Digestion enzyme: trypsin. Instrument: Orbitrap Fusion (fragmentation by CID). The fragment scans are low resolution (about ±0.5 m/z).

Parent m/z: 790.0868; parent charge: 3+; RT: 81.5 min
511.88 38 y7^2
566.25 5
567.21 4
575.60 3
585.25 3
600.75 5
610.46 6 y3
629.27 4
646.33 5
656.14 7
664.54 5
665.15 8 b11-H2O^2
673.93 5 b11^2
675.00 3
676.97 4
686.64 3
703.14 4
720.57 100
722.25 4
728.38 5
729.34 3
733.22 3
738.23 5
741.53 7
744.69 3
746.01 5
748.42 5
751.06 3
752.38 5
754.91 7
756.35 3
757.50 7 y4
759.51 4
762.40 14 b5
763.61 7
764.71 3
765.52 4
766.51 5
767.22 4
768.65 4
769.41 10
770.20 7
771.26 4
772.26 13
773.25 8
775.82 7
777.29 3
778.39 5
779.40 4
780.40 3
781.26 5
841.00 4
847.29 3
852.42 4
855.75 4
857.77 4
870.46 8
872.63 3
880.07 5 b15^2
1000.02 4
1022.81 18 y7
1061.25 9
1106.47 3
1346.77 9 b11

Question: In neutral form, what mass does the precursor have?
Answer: The m/z less the proton mass (1.00728), all multiplied by 3, is 2367.239 Da.

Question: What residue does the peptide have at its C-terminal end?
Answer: Lysine (K).

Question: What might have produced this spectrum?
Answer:
- (tmt)-MGSK(ac)SPGNTSQPPAFFSK(tmt): confident